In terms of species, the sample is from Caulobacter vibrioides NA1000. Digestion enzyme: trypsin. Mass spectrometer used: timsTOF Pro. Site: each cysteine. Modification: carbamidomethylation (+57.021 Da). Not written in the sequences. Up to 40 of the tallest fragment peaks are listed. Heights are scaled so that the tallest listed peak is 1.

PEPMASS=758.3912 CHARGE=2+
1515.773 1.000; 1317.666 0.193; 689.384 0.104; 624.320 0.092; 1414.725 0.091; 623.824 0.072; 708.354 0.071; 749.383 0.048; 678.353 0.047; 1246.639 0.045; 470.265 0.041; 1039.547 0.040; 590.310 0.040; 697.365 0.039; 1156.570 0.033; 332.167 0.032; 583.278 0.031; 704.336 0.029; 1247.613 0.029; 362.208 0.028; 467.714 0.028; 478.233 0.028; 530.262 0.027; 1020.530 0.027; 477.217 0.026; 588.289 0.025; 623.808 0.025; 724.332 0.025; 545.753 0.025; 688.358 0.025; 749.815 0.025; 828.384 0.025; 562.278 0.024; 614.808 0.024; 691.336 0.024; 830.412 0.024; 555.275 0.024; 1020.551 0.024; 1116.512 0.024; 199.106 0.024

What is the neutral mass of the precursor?
The calculation (m/z − 1.00728) × 2 returns 1514.768 Da.

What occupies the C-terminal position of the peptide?
That is lysine (K).

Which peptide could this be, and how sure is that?
TPAPESIMVIDTNK
Estimated confidence: 0.85
Close rivals: TPAPETVMVIDTNK (prob. 0.15)

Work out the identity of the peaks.
362.208 y3, 590.310 y5, 689.384 y6, 1020.530 y9, 1246.639 y11, 623.824 y11(2+), 1317.666 y12, 1414.725 y13, 199.106 b2, 583.278 b6, 1039.547 b10, 614.808 y11-18(2+), 478.233 b5-18, 678.353 b7-18, 555.275 a6, 749.383 prec-18(2+), 1515.773 prec, 624.320 y11(2+) 13C

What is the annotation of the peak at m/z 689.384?
The annotation at m/z 689.384 is y6, which stands for the last 6 residues (VIDTNK), charge 1+.